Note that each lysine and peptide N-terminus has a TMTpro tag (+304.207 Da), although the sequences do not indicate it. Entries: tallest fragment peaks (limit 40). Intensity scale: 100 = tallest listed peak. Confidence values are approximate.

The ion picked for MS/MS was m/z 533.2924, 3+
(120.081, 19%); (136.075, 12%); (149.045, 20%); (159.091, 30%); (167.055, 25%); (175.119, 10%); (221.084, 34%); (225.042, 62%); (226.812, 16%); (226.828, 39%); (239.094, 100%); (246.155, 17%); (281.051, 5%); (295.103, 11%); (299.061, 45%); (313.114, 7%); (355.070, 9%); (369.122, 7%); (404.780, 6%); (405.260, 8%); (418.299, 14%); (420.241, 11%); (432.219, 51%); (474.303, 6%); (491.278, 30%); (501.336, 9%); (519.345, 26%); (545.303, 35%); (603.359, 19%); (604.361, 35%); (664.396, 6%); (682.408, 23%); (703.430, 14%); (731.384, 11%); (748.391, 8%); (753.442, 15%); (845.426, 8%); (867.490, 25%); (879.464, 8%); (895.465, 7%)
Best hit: LTYANWIGEAR
Reliability: 99%
Modified residues: only the fixed ones; Elemental formula: C67[13C]7H113N17[15N]2O20; Mass error: -1.9 ppm; Bond coverage: 9 of 10; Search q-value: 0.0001; Protein: Uncharacterized protein (Bd3702, Q6MH56); Location: 413-423; Neutral mass: 1596.855 Da; Residues whose order the peaks leave open: G8-E9
What each peak is: y1 = 175.119, y2 = 246.155, y4 = 432.219, y5 = 545.303, y6 = 731.384, y7 = 845.426, b1 = 418.299, b2 = 519.345, b3 = 682.408, b4 = 753.442, b5 = 867.490, b2-H2O = 501.336, b3-H2O = 664.396, Imm-Y = 136.075, Imm-W = 159.091

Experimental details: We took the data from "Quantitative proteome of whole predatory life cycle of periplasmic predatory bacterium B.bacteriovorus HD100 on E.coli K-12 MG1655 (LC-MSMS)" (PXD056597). Taxon: Bdellovibrio bacteriovorus HD100. Sample conditions: strain: HD100 and K-12 MG1655; material: cell pellet; genotype: wild type; medium: Ca/HEPES buffer. enzyme=trypsin. The instrument used was Orbitrap Fusion Lumos.